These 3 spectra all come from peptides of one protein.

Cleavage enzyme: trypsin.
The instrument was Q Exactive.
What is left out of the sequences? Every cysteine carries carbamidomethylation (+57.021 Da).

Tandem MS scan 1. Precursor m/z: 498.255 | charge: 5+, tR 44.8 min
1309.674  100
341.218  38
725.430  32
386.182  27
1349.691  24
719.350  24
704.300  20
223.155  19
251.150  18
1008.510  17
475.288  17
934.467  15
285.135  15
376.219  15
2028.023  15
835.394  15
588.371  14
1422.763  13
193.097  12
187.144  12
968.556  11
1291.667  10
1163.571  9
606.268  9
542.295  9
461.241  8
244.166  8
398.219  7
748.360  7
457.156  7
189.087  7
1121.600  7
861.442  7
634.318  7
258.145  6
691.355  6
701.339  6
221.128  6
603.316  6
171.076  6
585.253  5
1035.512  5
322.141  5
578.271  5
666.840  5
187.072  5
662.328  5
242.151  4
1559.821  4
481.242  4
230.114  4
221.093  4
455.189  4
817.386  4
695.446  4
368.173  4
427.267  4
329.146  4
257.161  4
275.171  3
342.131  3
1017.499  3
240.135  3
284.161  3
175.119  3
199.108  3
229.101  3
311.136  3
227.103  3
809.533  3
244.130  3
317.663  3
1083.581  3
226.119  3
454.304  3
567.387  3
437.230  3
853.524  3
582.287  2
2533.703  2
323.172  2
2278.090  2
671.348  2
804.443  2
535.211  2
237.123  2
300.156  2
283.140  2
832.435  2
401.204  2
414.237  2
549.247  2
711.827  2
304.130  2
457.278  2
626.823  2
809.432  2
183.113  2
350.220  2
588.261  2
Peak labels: {"y2 +QK": 275.171, "y3 +T": 376.219, "y4 +V": 475.288, "y5 +I": 588.371, "y6 +H": 725.430, "y7 +K": 853.524, "y7(2+)": 427.267, "y8 +D": 968.556, "y9 +D": 1083.581, "y9(2+)": 542.295, "y11 +PE": 1309.674, "y11(3+)": 437.230, "y12 +I": 1422.763, "y13 +H": 1559.821, "y15(3+) +TF": 603.316, "y17 +GY": 2028.023, "y2-H2O": 257.161, "y2-NH3": 258.145, "y4-H2O": 457.278, "y11-H2O": 1291.667, "b4-H2O": 329.146, "int GYT-H2O": 304.130, "int GYT": 322.141, "int PED": 342.131, "int HIV": 350.220, "int TFH-H2O": 368.173, "int TFH": 386.182, "int FHI": 398.219, "int PEDD": 457.156, "int YTFH": 549.247, "int PEDDK": 585.253}
Proposed peptide: GTSTLGYTFHIPEDDKHIVTQK
Certainty: 99%
Apparently also in the isolation window: GELQLIPPK [z=2] - b2 187.072, y2 244.166, b3 300.156, y3 341.218, y4 454.304, y5 567.387, y6 695.446

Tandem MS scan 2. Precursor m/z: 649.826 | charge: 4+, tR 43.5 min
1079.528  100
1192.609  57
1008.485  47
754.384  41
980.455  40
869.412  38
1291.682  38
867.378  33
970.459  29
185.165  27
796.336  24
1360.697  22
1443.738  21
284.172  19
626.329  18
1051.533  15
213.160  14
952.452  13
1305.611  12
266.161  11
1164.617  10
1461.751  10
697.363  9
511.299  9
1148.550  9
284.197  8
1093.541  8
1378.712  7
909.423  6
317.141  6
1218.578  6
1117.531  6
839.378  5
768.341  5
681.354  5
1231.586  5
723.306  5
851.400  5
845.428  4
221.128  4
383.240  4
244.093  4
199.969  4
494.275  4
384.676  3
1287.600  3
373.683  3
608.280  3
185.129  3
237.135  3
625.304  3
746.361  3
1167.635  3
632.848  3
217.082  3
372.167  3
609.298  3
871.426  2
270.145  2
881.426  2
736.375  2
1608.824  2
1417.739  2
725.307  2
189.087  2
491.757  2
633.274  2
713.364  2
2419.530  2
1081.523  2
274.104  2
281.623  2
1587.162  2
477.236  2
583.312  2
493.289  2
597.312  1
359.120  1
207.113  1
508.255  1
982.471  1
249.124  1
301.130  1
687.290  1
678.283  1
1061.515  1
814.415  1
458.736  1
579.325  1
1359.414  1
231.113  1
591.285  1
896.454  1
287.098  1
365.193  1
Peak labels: {"y2 +HK": 284.172, "y3 +V": 383.240, "y4 +Q": 511.299, "y5 +D": 626.329, "y6 +A": 697.363, "y7 +G": 754.384, "y8 +D": 869.412, "y9 +T": 970.459, "y10 +F": 1117.531, "y11 +T": 1218.578, "y12 +S": 1305.611, "b2 +VI": 213.160, "b3 +A": 284.197, "b6 +YHE": 713.364, "b7 +T": 814.415, "b8 +G": 871.426, "b9 +H": 1008.485, "b10 +A": 1079.528, "b11 +L": 1192.609, "b12 +V": 1291.682, "b13 +S": 1378.712, "y2-H2O": 266.161, "y4-H2O": 493.289, "y4-NH3": 494.275, "y5-NH3": 609.298, "y7-H2O": 736.375, "y8-H2O": 851.400, "y9-H2O": 952.452, "y12-H2O": 1287.600, "b10-H2O": 1061.515, "b13-H2O": 1360.697, "b14-H2O": 1461.751, "b15-H2O": 1608.824, "b22-NH3(2+)": 1148.550, "a2": 185.165, "a10": 1051.533, "a11": 1164.617, "int IA": 185.129, "int ST": 189.087, "int TD": 217.082, "int TF-CO": 221.128, "int TF-H2O": 231.113, "int VH": 237.135, "int DQ": 244.093, "int TF": 249.124, "int TDG": 274.104, "int YH": 301.130, "int DGAD": 359.120, "int QVH": 365.193, "int AYH": 372.167}
Proposed peptide: VIAYHETGHALVSTFTDGADQVHK
Certainty: 99%

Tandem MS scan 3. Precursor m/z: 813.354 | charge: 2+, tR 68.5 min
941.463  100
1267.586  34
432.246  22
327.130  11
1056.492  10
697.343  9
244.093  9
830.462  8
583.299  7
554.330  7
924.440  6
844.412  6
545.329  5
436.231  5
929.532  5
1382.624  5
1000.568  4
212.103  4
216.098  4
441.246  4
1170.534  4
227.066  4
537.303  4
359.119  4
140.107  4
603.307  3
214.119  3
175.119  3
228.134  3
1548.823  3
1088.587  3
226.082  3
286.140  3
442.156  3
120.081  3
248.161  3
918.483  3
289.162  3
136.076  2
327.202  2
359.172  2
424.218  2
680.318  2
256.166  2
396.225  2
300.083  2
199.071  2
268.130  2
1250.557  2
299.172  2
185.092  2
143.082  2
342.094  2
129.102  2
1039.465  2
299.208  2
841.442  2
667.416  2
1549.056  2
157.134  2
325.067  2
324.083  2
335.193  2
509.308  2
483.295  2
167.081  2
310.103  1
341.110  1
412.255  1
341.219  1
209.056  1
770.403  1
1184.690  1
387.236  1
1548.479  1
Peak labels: {"y1 +R": 175.119, "y2 +N": 289.162, "y3 +F": 436.231, "y4 +F": 583.299, "y5 +N": 697.343, "y6 +F": 844.412, "y7 +P": 941.463, "y8 +D": 1056.492, "y9 +N": 1170.534, "y10 +P": 1267.586, "y11 +D": 1382.624, "b2 +NE": 244.093, "b3 +D": 359.119, "y5-NH3": 680.318, "y7-NH3": 924.440, "y8-NH3": 1039.465, "y10-NH3": 1250.557, "b2-H2O": 226.082, "b2-NH3": 227.066, "b3-H2O": 341.110, "b3-NH3": 342.094, "a2": 216.098, "int PN": 212.103, "int DPN": 327.130, "int PFN": 359.172, "int DPND": 442.156, "imm F": 120.081}
Proposed peptide: NEDPNDPFNFFNR
Certainty: 99%

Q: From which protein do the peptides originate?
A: ATP-dependent zinc metalloprotease FtsH (ftsH, A0A0B7GPU4, Treponema phagedenis).

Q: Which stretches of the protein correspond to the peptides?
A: NEDPNDPFNFFNR (10-22), VIAYHETGHALVSTFTDGADQVHK (462-485), GTSTLGYTFHIPEDDKHIVTQK (492-513).

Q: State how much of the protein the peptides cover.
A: Coverage 9% (59/678 residues).